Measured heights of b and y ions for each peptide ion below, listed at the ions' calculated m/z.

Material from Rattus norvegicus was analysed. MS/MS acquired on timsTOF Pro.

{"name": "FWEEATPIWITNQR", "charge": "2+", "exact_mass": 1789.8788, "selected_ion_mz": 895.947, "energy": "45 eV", "mz_array": [303.18,334.15,417.22,463.20,518.27,592.24,631.35,663.28,764.33,817.43,930.52,1027.57,1128.62,1199.65,1273.63,1328.70,1457.74], "intensity_array": [54,58,37,23,64,39,27,54,61,20,45,100,28,18,50,12,25], "annotation": ["y2","b2","y3","b3","y4","b4","y5","b5","b6","y6","y7","y8","y9","y10","b10","y11","y12"]}

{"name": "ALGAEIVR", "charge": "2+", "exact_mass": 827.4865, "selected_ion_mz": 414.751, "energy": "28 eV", "mz_array": [242.15,274.19,387.27,516.31,587.35,644.37,757.46], "intensity_array": [11,13,24,25,17,100,18], "annotation": ["b3","y2","y3","y4","y5","y6","y7"]}

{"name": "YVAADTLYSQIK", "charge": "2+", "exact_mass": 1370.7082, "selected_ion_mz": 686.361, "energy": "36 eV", "mz_array": [263.14,334.18,475.29,638.35,734.37,751.43,852.48,967.51,1038.55,1109.58], "intensity_array": [97,100,81,86,52,41,54,52,32,63], "annotation": ["b2","b3","y4","y5","b7","y6","y7","y8","y9","y10"]}

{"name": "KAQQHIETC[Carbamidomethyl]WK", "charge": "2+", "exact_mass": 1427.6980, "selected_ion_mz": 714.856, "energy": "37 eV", "mz_array": [456.26,593.32,594.27,835.44,836.40,936.49,973.46,1096.52,1300.61], "intensity_array": [66,100,44,46,55,55,27,43,32], "annotation": ["b4","b5","y4","b7","y6","b8","y7","b9","y10"]}

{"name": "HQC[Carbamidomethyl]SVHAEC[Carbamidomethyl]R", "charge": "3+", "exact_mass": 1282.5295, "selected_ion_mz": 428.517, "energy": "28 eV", "mz_array": [257.10,266.12,335.15,336.65,375.16,386.18,410.68,426.16,429.70,464.19,509.71,513.19,535.23,555.22,573.74,612.26,672.29,771.36,858.39,1018.42], "intensity_array": [6,13,18,20,11,5,12,26,12,23,16,47,100,1,9,28,58,6,18,6], "annotation": ["b4++","b2","y2","y5++","b6++","y6++","b7++","b3","y7++","y3","y8++","b4","y4","b9++","y9++","b5","y5","y6","y7","y8"]}

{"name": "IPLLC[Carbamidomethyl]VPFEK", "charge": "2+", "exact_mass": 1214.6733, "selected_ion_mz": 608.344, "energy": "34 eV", "mz_array": [520.28,696.41,779.38,892.46,940.53,1005.54,1102.60], "intensity_array": [66,100,90,57,37,63,98], "annotation": ["y4","b6","y6","y7","b8","y8","y9"]}

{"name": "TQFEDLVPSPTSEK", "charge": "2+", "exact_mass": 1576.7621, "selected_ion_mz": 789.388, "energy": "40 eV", "mz_array": [561.29,621.25,734.34,745.37,833.40,844.44,957.53,1201.59,1348.66], "intensity_array": [100,68,60,52,76,89,61,83,55], "annotation": ["y5","b5","b6","y7","b7","y8","y9","y11","y12"]}

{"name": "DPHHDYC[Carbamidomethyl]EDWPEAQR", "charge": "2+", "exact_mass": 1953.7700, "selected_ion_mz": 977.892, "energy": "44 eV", "mz_array": [487.20,600.31,602.23,786.39,901.42,1169.40,1190.49,1353.55,1355.47,1605.64], "intensity_array": [76,68,100,18,87,82,37,53,100,15], "annotation": ["b4","y5","b5","y6","y7","b9","y9","y10","b10","y12"]}

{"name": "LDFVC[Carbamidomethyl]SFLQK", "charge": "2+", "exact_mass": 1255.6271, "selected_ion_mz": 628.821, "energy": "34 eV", "mz_array": [376.19,475.26,535.32,622.36,722.32,782.39,869.39,881.45,1028.52,1143.55], "intensity_array": [100,76,44,48,34,98,33,58,62,71], "annotation": ["b3","b4","y4","y5","b6","y6","b7","y7","y8","y9"]}

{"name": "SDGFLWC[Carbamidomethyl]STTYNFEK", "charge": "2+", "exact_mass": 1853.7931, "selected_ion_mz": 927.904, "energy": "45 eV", "mz_array": [260.09,407.16,423.22,520.24,537.27,700.33,706.32,801.38,866.35,989.46,1149.49,1335.57,1448.65], "intensity_array": [57,69,46,44,94,43,7,100,66,83,81,33,10], "annotation": ["b3","b4","y3","b5","y4","y5","b6","y6","b7","y8","y9","y10","y11"]}

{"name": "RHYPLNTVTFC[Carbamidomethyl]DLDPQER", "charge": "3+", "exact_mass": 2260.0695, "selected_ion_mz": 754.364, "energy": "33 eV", "mz_array": [391.21,441.73,457.23,491.27,529.27,541.79,590.26,615.32,640.78,644.30,667.37,695.34,757.38,809.40,866.91,872.41,882.46,981.53,1032.44,1082.57,1179.51,1280.56,1379.63], "intensity_array": [47,91,28,49,5,100,44,37,32,18,16,41,27,29,30,29,27,21,38,29,5,31,27], "annotation": ["b6++","b7++","b3","b8++","y4","b9++","y9++","b10++","y10++","y5","b5","b11++","y6","b13++","b14++","y7","b7","b8","y8","b9","y9","y10","y11"]}

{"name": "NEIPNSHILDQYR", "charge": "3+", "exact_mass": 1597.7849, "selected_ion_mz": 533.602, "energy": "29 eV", "mz_array": [244.09,338.18,357.18,466.24,516.27,581.27,621.81,678.36,694.35,742.88,807.44,944.49,1031.53,1145.57], "intensity_array": [25,10,41,18,32,17,83,39,100,35,38,17,9,17], "annotation": ["b2","y2","b3","y3","y8++","y4","y10++","y11++","y5","y12++","y6","y7","y8","y9"]}